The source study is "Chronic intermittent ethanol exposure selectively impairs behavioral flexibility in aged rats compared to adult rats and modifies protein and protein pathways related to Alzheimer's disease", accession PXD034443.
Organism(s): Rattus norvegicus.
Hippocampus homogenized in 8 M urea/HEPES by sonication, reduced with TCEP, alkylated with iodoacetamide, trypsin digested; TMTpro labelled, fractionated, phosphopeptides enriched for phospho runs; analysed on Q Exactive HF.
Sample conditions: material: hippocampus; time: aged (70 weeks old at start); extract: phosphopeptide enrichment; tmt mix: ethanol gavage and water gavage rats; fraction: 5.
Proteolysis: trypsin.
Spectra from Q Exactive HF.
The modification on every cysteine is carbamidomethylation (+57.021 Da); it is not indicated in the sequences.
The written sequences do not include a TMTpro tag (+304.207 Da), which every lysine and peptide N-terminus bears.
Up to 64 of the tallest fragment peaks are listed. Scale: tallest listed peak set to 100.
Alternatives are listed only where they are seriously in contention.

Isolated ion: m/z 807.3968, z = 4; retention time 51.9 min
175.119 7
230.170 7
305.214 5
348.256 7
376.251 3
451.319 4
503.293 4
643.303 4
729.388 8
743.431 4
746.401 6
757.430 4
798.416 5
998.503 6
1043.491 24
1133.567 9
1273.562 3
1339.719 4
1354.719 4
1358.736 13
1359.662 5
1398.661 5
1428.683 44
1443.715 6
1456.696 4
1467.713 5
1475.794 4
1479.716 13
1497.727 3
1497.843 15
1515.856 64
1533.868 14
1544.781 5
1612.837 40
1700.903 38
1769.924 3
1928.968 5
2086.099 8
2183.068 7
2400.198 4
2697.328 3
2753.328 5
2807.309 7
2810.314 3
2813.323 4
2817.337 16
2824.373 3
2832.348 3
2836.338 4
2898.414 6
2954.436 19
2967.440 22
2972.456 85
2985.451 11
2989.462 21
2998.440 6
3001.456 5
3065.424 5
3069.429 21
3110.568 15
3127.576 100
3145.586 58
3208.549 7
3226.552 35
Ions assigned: 175.119 is y1 +R; 503.293 is y5; 729.388 is y7 +PE; 1043.491 is y10 +PGC; 1475.794 is y11 +K; 1700.903 is y13 +PQ; 376.251 is b1 +A; 746.401 is b5; 1133.567 is b8 +ACR; 1359.662 is b10 +PE; 1769.924 is y14-H3PO4; 2753.328 is y23-H3PO4; 1428.683 is b11-H3PO4; 2086.099 is b14-H3PO4; 2400.198 is b17-H3PO4; 2697.328 is b20-H3PO4; 348.256 is a1; 3226.552 is precursor; 305.214 is intact tag
Candidates, best first:
#1 ASGPEACRPES(+79.97)PQKPGCPEAVGTR	0.90
Modifications: phosphorylation on S11; Formula: C119[13C]14H219N36[15N]4O46PS2; Precursor error: +0.7 ppm; Explained intensity: 25%; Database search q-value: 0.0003; Source protein: Coiled-coil domain containing 88C (Ccdc88c, A0A8I5ZTX2); Residues: 1817-1840; Neutral mass: 3225.558 Da; Residues the ladder does not order: S2-E5, A6-R8, P9-E10, P12-Q13, P15-C17, P18-E19, A20-T23